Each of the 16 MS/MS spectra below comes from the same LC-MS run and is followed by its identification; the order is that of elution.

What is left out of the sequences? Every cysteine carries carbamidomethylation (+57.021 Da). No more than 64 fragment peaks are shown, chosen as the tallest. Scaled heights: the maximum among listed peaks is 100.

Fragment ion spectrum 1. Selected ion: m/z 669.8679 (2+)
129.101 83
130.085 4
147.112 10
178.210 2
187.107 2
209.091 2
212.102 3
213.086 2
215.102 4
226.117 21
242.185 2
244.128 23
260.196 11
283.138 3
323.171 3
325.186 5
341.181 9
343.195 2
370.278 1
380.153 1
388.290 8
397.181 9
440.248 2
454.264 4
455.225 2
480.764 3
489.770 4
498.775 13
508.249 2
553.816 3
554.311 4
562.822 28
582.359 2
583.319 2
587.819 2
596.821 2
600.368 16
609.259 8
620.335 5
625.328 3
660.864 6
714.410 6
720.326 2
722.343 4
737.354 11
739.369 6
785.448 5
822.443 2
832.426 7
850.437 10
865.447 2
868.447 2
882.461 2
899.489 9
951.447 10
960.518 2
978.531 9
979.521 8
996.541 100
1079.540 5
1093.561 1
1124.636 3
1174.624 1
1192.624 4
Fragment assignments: 147.112 y1 +K | 260.196 y2 +I | 388.290 y3 +K | 600.368 y5 +PD | 714.410 y6 +N | 785.448 y7 +A | 899.489 y8 +N | 996.541 y9 +P | 498.775 y9(2+) | 1124.636 y10 +K | 562.822 y10(2+) | 620.335 y11(2+) +D | 215.102 b2 +VD | 343.195 b3 +K | 440.248 b4 +P | 625.328 b6 +NA | 739.369 b7 +N | 951.447 b9 +PD | 1079.540 b10 +K | 1192.624 b11 +I | 596.821 b11(2+) | 129.101 y1-H2O | 130.085 y1-NH3 | 242.185 y2-H2O | 370.278 y3-H2O | 582.359 y5-H2O | 882.461 y8-NH3 | 978.531 y9-H2O | 979.521 y9-NH3 | 489.770 y9-H2O(2+) | 553.816 y10-H2O(2+) | 554.311 y10-NH3(2+) | 325.186 b3-H2O | 722.343 b7-NH3 | 1174.624 b11-H2O | 187.107 a2 | 660.864 parent-H2O(2+) | 212.102 internal PN | 213.086 internal PD | 244.128 internal DK | 283.138 internal PNA | 341.181 internal DKP | 397.181 internal PNAN | 454.264 internal PDKI | 455.225 internal DKPN | 609.259 internal PNANPD
Best match: VDKPNANPDKIK, probability 0.99

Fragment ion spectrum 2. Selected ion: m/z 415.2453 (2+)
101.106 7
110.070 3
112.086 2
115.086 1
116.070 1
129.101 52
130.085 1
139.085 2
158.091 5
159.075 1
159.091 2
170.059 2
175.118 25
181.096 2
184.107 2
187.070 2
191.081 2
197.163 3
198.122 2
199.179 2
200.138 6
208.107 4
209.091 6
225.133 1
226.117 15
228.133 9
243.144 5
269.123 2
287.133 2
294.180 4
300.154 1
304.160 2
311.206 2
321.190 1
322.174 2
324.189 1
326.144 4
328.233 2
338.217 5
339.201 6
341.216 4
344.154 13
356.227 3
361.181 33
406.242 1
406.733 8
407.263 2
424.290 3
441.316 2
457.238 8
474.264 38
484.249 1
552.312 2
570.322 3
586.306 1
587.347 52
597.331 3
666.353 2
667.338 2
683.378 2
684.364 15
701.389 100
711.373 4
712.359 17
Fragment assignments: 175.118 y1 +R | 304.160 y2 +E | 361.181 y3 +G | 474.264 y4 +I | 587.347 y5 +L | 294.180 y5(2+) | 701.389 y6 +N | 243.144 b2 +KN | 356.227 b3 +L | 158.091 y1-NH3 | 287.133 y2-NH3 | 344.154 y3-NH3 | 457.238 y4-NH3 | 570.322 y5-NH3 | 683.378 y6-H2O | 684.364 y6-NH3 | 225.133 b2-H2O | 226.117 b2-NH3 | 338.217 b3-H2O | 339.201 b3-NH3 | 101.106 a1 | 328.233 a3 | 406.242 parent-H2O(2+) | 406.733 parent-NH3(2+) | 159.075 internal GE-CO | 187.070 internal GE | 200.138 internal NL-CO | 228.133 internal NL | 300.154 internal IGE | 341.216 internal NLI | 112.086 imm(R-NH3)
Best match: KNLIGER, probability 0.99

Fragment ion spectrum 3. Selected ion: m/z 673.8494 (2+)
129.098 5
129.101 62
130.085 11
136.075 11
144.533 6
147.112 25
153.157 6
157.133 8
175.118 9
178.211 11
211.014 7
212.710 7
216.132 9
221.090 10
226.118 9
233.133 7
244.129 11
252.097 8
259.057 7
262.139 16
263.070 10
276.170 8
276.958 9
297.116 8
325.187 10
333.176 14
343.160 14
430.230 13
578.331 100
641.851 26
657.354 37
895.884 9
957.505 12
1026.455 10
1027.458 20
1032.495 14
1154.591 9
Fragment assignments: 147.112 y1 +K | 262.139 y2 +D | 333.176 y3 +A | 657.354 y6 +PLN | 1032.495 y9 +DM(ox)L | 216.132 b2 +KS | 430.230 b4 +VD | 129.101 y1-H2O | 130.085 y1-NH3 | 244.129 y2-H2O | 641.851 parent-CH4SO(2+) | 325.187 internal PLN
Best match: KSVDM(ox)LPLNADK, probability 0.99

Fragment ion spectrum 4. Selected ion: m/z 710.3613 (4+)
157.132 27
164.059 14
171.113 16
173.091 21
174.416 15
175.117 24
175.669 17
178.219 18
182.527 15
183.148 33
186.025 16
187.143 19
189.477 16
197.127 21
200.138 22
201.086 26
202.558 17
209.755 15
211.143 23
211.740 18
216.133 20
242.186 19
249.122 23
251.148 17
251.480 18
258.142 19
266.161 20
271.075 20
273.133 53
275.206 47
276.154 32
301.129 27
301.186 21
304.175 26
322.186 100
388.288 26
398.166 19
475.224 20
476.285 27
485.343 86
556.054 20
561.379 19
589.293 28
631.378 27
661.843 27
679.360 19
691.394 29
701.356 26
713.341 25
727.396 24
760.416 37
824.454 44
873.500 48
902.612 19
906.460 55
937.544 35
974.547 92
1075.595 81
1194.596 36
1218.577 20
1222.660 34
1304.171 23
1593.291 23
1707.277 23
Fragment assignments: 275.206 y2 +KK | 388.288 y3 +I | 485.343 y4 +P | 824.454 y7 +DSH | 937.544 y8 +I | 322.186 b3 +ALH | 713.341 b13(2+) | 304.175 b3-H2O | 157.132 a2 | 258.142 internal SGI
Best match: ALHYTSSGIHKDDLSFEIDSHPIKK, probability 0.90

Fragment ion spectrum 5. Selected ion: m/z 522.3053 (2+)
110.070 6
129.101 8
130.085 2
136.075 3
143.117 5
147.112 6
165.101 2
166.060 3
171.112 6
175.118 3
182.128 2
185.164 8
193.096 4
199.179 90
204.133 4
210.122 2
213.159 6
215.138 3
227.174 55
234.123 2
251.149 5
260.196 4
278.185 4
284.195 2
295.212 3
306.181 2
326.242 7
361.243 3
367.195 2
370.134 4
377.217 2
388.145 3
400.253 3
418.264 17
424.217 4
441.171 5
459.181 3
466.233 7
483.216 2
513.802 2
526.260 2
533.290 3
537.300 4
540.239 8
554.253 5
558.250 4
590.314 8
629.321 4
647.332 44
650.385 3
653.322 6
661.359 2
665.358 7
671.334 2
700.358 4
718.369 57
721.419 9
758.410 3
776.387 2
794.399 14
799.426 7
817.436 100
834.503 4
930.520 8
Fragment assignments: 147.112 y1 +K | 260.196 y2 +I | 361.243 y3 +T | 418.264 y4 +G | 533.290 y5 +D | 590.314 y6 +G | 647.332 y7 +G | 718.369 y8 +A | 817.436 y9 +V | 930.520 y10 +I | 227.174 b2 +II | 326.242 b3 +V | 129.101 y1-H2O | 130.085 y1-NH3 | 400.253 y4-H2O | 629.321 y7-H2O | 700.358 y8-H2O | 799.426 y9-H2O | 665.358 b8-H2O | 199.179 a2 | 143.117 internal VA-CO | 171.112 internal VA | 185.164 internal IV-CO | 213.159 internal IV | 215.138 internal TI | 284.195 internal IVA
Best match: IIVAGGDGTIK, probability 0.99

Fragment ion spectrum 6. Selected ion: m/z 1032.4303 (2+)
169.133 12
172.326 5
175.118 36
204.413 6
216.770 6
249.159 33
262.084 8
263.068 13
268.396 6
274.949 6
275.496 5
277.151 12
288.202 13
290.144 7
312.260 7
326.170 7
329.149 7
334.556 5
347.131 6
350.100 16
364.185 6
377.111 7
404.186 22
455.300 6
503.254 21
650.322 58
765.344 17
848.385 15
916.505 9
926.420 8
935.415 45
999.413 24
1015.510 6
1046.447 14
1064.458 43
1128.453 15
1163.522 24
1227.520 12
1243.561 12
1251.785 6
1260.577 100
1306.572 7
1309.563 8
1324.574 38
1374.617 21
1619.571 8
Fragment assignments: 175.118 y1 +R | 290.144 y2 +D | 404.186 y3 +N | 503.254 y4 +V | 650.322 y5 +F | 765.344 y6 +D | 999.413 y8 +SM(ox) | 1128.453 y9 +E | 1227.520 y10 +V | 1324.574 y11 +P | 277.151 b2 +YL | 364.185 b3 +S | 848.385 y7-CH4SO | 935.415 y8-CH4SO | 1064.458 y9-CH4SO | 1163.522 y10-CH4SO | 1260.577 y11-CH4SO | 1306.572 y11-H2O | 1374.617 y12-CH4SO | 249.159 a2 | 262.084 internal M(ox)N | 263.068 internal DM(ox) | 326.170 internal PVE | 350.100 internal SDM(ox) | 377.111 internal DM(ox)N
Best match: YLSDM(ox)NPVESM(ox)DFVNDR, probability 0.99

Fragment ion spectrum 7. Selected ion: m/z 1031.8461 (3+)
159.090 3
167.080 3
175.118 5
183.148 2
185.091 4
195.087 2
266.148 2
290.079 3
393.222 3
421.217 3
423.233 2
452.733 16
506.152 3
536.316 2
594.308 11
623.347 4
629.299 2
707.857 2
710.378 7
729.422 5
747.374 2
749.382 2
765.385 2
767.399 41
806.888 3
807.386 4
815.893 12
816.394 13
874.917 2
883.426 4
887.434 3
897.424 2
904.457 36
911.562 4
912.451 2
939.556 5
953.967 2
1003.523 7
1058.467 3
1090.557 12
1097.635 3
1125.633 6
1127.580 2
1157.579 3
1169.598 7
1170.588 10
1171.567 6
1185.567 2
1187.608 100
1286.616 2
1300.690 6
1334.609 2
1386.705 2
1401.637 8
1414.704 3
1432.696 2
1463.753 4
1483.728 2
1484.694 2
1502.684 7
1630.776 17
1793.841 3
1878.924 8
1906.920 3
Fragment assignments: 175.118 y1 +R | 423.233 y3 +FT | 536.316 y4 +L | 623.347 y5 +S | 710.378 y6 +S | 767.399 y7 +G | 904.457 y8 +H | 452.733 y8(2+) | 1003.523 y9 +V | 1090.557 y10 +S | 1187.608 y11 +P | 594.308 y11(2+) | 1300.690 y12 +L | 1463.753 y13 +Y | 1432.696 y24(2+) | 729.422 b6 | 939.556 b8 +PI | 1125.633 b9 +W | 1414.704 b11 +CE | 707.857 b11(2+) | 1630.776 b13 +TD | 815.893 b13(2+) | 1793.841 b14 +Y | 897.424 b14(2+) | 1906.920 b15 +L | 953.967 b15(2+) | 749.382 y7-H2O | 887.434 y8-NH3 | 1169.598 y11-H2O | 1170.588 y11-NH3 | 806.888 b13-H2O(2+) | 807.386 b13-NH3(2+) | 911.562 a8 | 1097.635 a9 | 1386.705 a11 | 1878.924 a15 | 167.080 internal PS-H2O | 185.091 internal PS | 195.087 internal HG | 290.079 internal CE | 421.217 internal PSVH | 506.152 internal CETD | 159.090 imm(W) | 816.394 b13(2+)+i
Best match: KTTEIRPIWCETDYLPSVHGSSLFTR, probability 0.99

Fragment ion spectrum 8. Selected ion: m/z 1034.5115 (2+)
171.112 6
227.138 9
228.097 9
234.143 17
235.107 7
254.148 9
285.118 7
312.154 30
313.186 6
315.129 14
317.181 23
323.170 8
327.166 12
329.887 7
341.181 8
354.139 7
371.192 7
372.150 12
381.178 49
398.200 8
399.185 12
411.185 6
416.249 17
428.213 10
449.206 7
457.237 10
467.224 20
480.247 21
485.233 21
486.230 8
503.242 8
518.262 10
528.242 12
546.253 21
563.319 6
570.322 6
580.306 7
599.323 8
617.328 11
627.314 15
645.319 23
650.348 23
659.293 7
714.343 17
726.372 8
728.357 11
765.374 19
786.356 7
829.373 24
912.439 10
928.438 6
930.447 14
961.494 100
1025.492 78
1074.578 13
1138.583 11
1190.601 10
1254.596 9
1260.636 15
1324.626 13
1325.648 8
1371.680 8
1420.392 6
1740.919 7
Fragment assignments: 234.143 y2 +SK | 381.178 y3 +M(ox) | 480.247 y4 +V | 627.314 y5 +F | 714.343 y6 +S | 829.373 y7 +D | 928.438 y8 +V | 1025.492 y9 +P | 1138.583 y10 +I | 1324.626 y12 +AD | 171.112 b2 +IG | 503.242 b6 | 930.447 b10 | 317.181 y3-CH4SO | 416.249 y4-CH4SO | 563.319 y5-CH4SO | 650.348 y6-CH4SO | 765.374 y7-CH4SO | 961.494 y9-CH4SO | 1074.578 y10-CH4SO | 1260.636 y12-CH4SO | 254.148 b3-H2O | 341.181 b4-H2O | 398.200 b5-H2O | 485.233 b6-H2O | 726.372 b8-H2O | 912.439 b10-H2O | 312.154 internal PVD | 313.186 internal LQA | 315.129 internal QAD | 399.185 internal PVDS | 428.213 internal LQAD | 546.253 internal PVDSF | 645.319 internal PVDSFV
Best match: IGTSGSLQADIPVDSFVM(ox)SK, probability 0.99

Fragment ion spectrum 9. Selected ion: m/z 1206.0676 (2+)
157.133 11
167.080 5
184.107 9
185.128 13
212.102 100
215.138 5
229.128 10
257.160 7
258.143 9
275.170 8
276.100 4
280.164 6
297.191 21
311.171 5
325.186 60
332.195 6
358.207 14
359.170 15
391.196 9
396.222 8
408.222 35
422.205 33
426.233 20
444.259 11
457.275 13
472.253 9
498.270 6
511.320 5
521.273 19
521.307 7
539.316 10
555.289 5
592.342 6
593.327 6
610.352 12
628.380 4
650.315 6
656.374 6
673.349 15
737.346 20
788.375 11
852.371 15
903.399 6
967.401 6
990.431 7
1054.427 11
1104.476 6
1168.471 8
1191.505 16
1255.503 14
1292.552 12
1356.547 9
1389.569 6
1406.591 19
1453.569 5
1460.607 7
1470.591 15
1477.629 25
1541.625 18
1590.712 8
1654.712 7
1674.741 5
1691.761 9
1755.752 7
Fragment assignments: 275.170 y2 +QK | 422.205 y3 +M(ox) | 521.273 y4 +V | 650.315 y5 +E | 737.346 y6 +S | 852.371 y7 +D | 967.401 y8 +D | 1054.427 y9 +S | 1168.471 y10 +N | 1255.503 y11 +S | 1356.547 y12 +T | 1470.591 y13 +N | 1541.625 y14 +A | 1654.712 y15 +L | 1755.752 y16 +T | 185.128 b2 +AL | 332.195 b3 +F | 656.374 b6 +PNI | 257.160 y2-H2O | 258.143 y2-NH3 | 358.207 y3-CH4SO | 457.275 y4-CH4SO | 673.349 y6-CH4SO | 788.375 y7-CH4SO | 903.399 y8-CH4SO | 990.431 y9-CH4SO | 1104.476 y10-CH4SO | 1191.505 y11-CH4SO | 1292.552 y12-CH4SO | 1406.591 y13-CH4SO | 1453.569 y13-NH3 | 1477.629 y14-CH4SO | 1590.712 y15-CH4SO | 1691.761 y16-CH4SO | 157.133 a2 | 628.380 a6 | 325.186 internal PNI | 359.170 internal FPN | 426.233 internal PNIT | 472.253 internal LFPN | 539.316 internal PNITL | 610.352 internal PNITLA
Best match: ALFPNITLANTSNSDDSEVM(ox)QK, probability 0.99

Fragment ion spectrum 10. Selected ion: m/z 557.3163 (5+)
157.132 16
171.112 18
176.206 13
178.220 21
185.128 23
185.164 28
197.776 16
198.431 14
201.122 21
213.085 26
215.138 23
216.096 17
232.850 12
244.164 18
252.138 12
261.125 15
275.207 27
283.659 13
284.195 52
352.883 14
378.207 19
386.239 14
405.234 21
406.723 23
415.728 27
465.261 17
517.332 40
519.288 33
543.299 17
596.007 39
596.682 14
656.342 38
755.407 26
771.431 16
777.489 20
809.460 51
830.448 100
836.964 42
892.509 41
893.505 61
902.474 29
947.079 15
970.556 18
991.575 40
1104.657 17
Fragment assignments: 275.207 y2 +KK | 517.332 y4 +LE | 777.489 y6 +FL | 892.509 y7 +D | 991.575 y8 +V | 1104.657 y9 +L | 836.964 y14(2+) | 893.505 y15(2+) +L | 596.007 y15(3+) | 171.112 b2 +IG | 284.195 b3 +I | 771.431 b15(2+) | 386.239 y3-H2O | 201.122 internal VT | 216.096 internal TN
Best match: IGIVTNQTGILSDKTHLVDFLLEKK, probability 0.90

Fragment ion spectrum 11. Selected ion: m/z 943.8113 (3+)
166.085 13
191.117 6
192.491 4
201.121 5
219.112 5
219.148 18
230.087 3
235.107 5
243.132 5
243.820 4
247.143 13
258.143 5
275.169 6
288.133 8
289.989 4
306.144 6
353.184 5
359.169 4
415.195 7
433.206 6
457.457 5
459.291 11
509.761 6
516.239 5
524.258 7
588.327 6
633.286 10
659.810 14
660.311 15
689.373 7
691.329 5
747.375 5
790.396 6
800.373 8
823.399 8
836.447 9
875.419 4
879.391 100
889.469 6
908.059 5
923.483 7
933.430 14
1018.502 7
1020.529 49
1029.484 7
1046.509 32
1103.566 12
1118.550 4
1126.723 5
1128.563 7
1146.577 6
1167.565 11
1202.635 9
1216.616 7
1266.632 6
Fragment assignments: 275.169 y2 +QK | 459.291 y4 +AL | 588.327 y5 +E | 689.373 y6 +T | 836.447 y7 +F | 923.483 y8 +S | 1020.529 y9 +P | 1167.565 y10 +M(ox) | 1266.632 y11 +V | 247.143 b2 +FV | 933.430 b8 | 1046.509 b9 +L | 1216.616 b11 +VA | 258.143 y2-NH3 | 1103.566 y10-CH4SO | 1202.635 y11-CH4SO | 1029.484 b9-NH3 | 219.148 a2 | 288.133 internal AFS-H2O | 306.144 internal AFS | 433.206 internal PSFT | 633.286 internal PSFTEA
Best match: FVVDKDDNLVAFSIVM(ox)PSFTEALQK, probability 0.99

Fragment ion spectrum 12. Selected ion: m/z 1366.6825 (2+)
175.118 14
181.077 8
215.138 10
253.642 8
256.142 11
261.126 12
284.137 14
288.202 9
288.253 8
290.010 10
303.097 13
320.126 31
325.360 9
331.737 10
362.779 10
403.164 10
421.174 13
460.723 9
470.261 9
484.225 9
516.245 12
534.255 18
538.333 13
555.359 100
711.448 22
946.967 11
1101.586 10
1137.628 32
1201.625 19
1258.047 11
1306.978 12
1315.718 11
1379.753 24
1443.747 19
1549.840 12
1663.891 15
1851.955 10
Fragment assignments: 175.118 y1 +R | 288.202 y2 +I | 555.359 y5 +PGI | 711.448 y7 +GV | 1201.625 y11 | 1443.747 y13 +EI | 320.126 b3 +ATM(ox) | 534.255 b5 +IT | 538.333 y5-NH3 | 1137.628 y11-CH4SO | 1379.753 y13-CH4SO | 470.261 b5-CH4SO | 516.245 b5-H2O | 215.138 internal IT | 256.142 internal PW-CO | 261.126 internal M(ox)I | 284.137 internal PW
Best match: ATM(ox)ITPWSTNAVEITQNM(ox)GVPGIIR, probability 0.90

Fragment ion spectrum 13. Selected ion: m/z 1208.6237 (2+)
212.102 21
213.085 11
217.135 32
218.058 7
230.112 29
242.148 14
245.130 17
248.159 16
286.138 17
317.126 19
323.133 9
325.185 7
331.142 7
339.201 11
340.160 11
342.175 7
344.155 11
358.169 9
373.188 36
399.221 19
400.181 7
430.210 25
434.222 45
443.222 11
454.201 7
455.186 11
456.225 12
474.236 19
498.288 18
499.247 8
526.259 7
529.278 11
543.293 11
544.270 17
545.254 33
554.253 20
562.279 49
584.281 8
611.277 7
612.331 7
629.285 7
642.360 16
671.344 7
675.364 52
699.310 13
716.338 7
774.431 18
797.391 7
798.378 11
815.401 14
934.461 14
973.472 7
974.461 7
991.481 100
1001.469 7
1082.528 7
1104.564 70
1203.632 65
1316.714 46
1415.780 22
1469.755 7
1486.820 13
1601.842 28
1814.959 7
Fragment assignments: 248.159 y2 +TK | 434.222 y4 +GE | 562.279 y5 +Q | 675.364 y6 +I | 774.431 y7 +V | 934.461 y8 +C | 991.481 y9 +G | 1104.564 y10 +I | 1203.632 y11 +V | 1316.714 y12 +I | 1415.780 y13 +V | 1486.820 y14 +A | 1601.842 y15 +D | 1814.959 y17 +NV | 245.130 b2 +ML | 373.188 b3 +Q | 474.236 b4 +T | 716.338 b6 +QN | 815.401 b7 +V | 1001.469 b9 +DA | 544.270 y5-H2O | 545.254 y5-NH3 | 973.472 y9-H2O | 974.461 y9-NH3 | 456.225 b4-H2O | 584.281 b5-H2O | 699.310 b6-NH3 | 797.391 b7-H2O | 798.378 b7-NH3 | 1082.528 b10-H2O | 217.135 a2 | 212.102 internal QT-H2O | 218.058 internal GC | 230.112 internal QT | 242.148 internal LQ | 286.138 internal VDA | 317.126 internal GCV | 331.142 internal IGC | 340.160 internal QTQ-H2O | 342.175 internal QNV | 344.155 internal TQN | 358.169 internal QTQ | 399.221 internal DAVI | 400.181 internal NVDA | 430.210 internal VIGC | 443.222 internal TQNV
Best match: MLQTQNVDAVIVIGCVIQGETK, probability 0.99

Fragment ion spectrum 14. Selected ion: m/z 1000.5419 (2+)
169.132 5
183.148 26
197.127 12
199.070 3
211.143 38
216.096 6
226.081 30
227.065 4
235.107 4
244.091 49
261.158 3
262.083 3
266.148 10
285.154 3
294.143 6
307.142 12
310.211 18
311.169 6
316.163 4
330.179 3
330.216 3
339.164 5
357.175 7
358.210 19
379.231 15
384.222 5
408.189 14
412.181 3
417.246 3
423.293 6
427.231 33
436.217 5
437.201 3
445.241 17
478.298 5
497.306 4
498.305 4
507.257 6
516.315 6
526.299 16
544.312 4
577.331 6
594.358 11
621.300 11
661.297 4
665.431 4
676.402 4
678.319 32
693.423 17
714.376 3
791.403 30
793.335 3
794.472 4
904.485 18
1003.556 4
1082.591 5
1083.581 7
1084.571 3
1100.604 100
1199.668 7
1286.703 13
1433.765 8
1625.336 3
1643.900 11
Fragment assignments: 307.142 y2 +CK | 408.189 y3 +T | 507.257 y4 +V | 621.300 y5 +N | 678.319 y6 +G | 791.403 y7 +L | 904.485 y8 +I | 1003.556 y9 +V | 1100.604 y10 +P | 1199.668 y11 +V | 1286.703 y12 +S | 1433.765 y13 +F | 1643.900 y15 +PL | 244.091 b2 +EN | 357.175 b3 +I | 714.376 b6 +PLF | 661.297 y6-NH3 | 1082.591 y10-H2O | 1083.581 y10-NH3 | 226.081 b2-H2O | 227.065 b2-NH3 | 339.164 b3-H2O | 436.217 b4-H2O | 437.201 b4-NH3 | 216.096 a2 | 169.132 internal VP-CO | 183.148 internal IP-CO | 197.127 internal VP | 211.143 internal IP | 235.107 internal FS | 261.158 internal LF | 262.083 internal TC | 285.154 internal LGN | 310.211 internal PVI | 358.210 internal PLF | 384.222 internal LGNV | 423.293 internal PVIL | 445.241 internal PLFS | 544.312 internal PLFSV | 594.358 internal PVILGN
Best match: ENIPLFSVPVILGNVTCK, probability 0.99

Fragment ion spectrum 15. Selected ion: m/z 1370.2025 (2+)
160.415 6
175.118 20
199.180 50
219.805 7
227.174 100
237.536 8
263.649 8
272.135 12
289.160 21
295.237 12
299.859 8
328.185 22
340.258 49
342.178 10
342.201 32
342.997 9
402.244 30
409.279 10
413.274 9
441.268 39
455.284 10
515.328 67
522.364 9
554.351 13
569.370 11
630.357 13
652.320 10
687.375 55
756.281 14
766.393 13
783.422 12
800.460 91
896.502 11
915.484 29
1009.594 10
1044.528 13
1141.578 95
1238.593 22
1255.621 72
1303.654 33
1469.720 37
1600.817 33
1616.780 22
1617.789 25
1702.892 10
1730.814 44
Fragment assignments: 175.118 y1 +R | 289.160 y2 +N | 402.244 y3 +I | 515.328 y4 +I | 630.357 y5 +D | 687.375 y6 +G | 800.460 y7 +L | 915.484 y8 +D | 1044.528 y9 +E | 1141.578 y10 +P | 1255.621 y11 +N | 1469.720 y13 +VD | 1616.780 y14 +F | 1730.814 y15 +N | 227.174 b2 +LL | 340.258 b3 +I | 896.502 b8 | 1009.594 b9 +I | 272.135 y2-NH3 | 1238.593 y11-NH3 | 199.180 a2 | 328.185 internal IDV | 342.178 internal NIN | 342.201 internal IID | 441.268 internal IIDV | 455.284 internal LIID | 1617.789 y14+i
Best match: LLIIDVDNINFVDNPEDLGDIINR, probability 0.99

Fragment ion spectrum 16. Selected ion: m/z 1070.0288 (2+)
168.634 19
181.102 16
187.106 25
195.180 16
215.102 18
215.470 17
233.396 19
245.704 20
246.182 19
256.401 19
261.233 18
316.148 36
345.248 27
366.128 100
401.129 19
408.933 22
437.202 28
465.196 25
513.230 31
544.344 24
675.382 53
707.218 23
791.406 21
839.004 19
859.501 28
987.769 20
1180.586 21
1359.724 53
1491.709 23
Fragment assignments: 246.182 y2 +VK | 345.248 y3 +V | 544.344 y5 +QA | 675.382 y6 +M | 859.501 y8 +AI | 1359.724 y13 | 366.128 b3 +SDY | 465.196 b4 +V | 437.202 a4 | 187.106 internal DV-CO | 215.102 internal DV | 316.148 internal VTD
Best match: SDYVTDVGQTVDAIMQAVVK, probability 0.90

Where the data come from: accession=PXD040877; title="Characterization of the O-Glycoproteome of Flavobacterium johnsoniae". The specimen is from Flavobacterium johnsoniae UW101. Experimental condition: strain: UW101; material: soluble fraction; extract: SDS-PAGE gel bands, trypsin digest. Enzyme: trypsin. The instrument was Orbitrap Fusion Lumos.